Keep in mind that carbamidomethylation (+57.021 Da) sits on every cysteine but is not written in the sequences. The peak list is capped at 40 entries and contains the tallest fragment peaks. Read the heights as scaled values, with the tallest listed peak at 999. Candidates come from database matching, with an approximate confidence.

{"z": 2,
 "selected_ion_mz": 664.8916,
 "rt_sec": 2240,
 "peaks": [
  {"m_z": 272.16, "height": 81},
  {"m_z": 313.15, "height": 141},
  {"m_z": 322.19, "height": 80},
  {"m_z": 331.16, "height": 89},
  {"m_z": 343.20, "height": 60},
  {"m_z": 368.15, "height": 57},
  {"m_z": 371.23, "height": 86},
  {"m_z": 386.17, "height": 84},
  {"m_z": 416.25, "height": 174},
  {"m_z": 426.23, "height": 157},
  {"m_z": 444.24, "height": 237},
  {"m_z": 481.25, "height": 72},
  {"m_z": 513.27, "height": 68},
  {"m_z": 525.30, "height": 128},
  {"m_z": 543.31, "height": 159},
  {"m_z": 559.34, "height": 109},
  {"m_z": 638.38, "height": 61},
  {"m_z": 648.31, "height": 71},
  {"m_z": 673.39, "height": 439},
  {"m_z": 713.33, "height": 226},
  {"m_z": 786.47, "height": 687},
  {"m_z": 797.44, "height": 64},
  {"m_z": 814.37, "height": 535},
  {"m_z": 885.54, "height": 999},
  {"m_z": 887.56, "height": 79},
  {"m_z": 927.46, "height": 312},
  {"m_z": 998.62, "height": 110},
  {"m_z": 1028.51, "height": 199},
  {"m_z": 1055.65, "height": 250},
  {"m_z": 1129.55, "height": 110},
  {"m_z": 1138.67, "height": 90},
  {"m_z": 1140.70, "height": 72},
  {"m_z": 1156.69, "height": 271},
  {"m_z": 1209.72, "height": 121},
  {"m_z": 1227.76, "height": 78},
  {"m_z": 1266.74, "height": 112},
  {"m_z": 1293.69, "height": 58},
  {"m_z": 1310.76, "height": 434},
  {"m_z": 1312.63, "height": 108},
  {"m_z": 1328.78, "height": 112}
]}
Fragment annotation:
m/z 559.34: y_5
m/z 673.39: y_6 +N
m/z 786.47: y_7 +I
m/z 885.54: y_8 +V
m/z 998.62: y_9 +I
m/z 1055.65: y_10 +G
m/z 1156.69: y_11 +T
m/z 331.16: b_4
m/z 444.24: b_5 +I
m/z 543.31: b_6 +V
m/z 1138.67: y_11-H2O
m/z 1209.72: y_12-H2O
m/z 313.15: b_4-H2O
m/z 426.23: b_5-H2O
m/z 525.30: b_6-H2O
m/z 638.38: b_7-H2O
m/z 416.25: a_5
m/z 1328.78: prec
m/z 272.16: TGI internal
m/z 371.23: TGIV internal
Putative peptide: TATGIVINGEIIK (99%)
Mods: none
Elemental formula: C59H105N15O19
Share of listed intensity explained: 61%
Cleavages seen: 7 of 12
Taxon: Flavobacterium johnsoniae
Order taken from the database: T1-A2, G9-K13
Probable second peptide in the scan: SNTTLTFEDFR (2+), giving y_2 322.19, y_5 713.33, y_6 814.37, y_7 927.46, y_9 1129.55

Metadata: Taxon: Flavobacterium johnsoniae. Protein digestion was performed with trypsin. Recorded on timsTOF Pro.